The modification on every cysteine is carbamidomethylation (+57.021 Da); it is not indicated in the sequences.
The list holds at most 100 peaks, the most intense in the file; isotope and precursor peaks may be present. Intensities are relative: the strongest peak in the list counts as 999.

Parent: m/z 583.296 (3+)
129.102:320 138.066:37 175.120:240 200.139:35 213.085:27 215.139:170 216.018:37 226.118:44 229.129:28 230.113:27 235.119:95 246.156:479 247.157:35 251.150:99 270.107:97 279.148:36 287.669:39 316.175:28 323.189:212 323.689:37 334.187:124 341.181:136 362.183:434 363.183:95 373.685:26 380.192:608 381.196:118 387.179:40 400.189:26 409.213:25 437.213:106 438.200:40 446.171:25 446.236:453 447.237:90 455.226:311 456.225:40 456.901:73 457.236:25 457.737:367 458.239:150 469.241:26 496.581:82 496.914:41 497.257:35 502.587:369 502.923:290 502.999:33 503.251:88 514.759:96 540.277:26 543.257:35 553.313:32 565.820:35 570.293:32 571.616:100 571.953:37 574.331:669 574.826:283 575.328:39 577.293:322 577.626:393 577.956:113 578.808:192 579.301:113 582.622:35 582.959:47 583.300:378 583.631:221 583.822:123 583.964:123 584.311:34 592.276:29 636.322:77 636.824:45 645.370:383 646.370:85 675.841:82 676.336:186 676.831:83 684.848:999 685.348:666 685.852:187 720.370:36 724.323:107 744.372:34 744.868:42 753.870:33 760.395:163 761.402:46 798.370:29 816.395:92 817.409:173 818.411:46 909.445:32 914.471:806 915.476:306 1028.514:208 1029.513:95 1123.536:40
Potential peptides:
1. ELHPDKNPGDAKAEAR [confident, 99%]
Formula: C73H118N24O26 | Monoisotopic mass: 1746.8649 Da | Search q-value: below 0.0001 | Taxon: Frankia alni
Assigned peaks: 175.12: y_1, 200.14: int. AK, 213.09: int. PD, 215.14: a_2, 229.13: y_2-17, 235.12: int. HP, 246.16: y_2, 247.16: y_2 isotope, 251.15: int. LH, 270.11: int. PGD, 287.67: y_5^2+, 323.19: y_6^2+, 323.69: y_6^2+ isotope, 341.18: int. PDK, 362.18: b_3-18, 363.18: b_3-18 isotope, 380.19: b_3, 381.20: b_3 isotope, 409.21: y_8^2+, 446.24: y_4, 447.24: y_4 isotope, 455.23: int. PDKN, 456.23: int. PDKN isotope, 456.90: y_13^3+, 457.24: y_13^3+ isotope, 457.74: y_9^2+, 458.24: y_9^2+ isotope, 469.24: int. PGDAK, 502.59: y_14^3+, 502.92: y_14^3+ isotope, 514.76: y_10^2+, 540.28: int. PGDAKA, 543.26: b_10-18^2+, 570.29: y_11-17^2+, 574.33: y_5, 577.29: parent-18^3+, 577.63: parent-17^3+, 577.96: parent-17^3+ isotope, 578.81: y_11^2+, 583.30: parent^3+, 583.63: parent^3+ isotope, 583.96: parent^3+ 2nd isotope, 592.28: b_5, 636.32: y_12^2+, 636.82: y_12^2+ isotope, 645.37: y_6, 646.37: y_6 isotope, 675.84: y_13-18^2+, 676.34: y_13-17^2+, 684.85: y_13^2+, 685.35: y_13^2+ isotope, 685.85: y_13^2+ 2nd isotope, 720.37: b_6, 744.37: y_14-18^2+, 744.87: y_14-17^2+, 760.40: y_7, 761.40: y_7 isotope, 816.40: b_7-18, 817.41: y_8, 818.41: y_8 isotope, 914.47: y_9, 915.48: y_9 isotope, 1028.51: y_10, 1029.51: y_10 isotope

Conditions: This one is from Frankia alni ACN14a. Recorded for this sample: strain: ACN14a. Protease for the digest: trypsin. Measured on Q Exactive.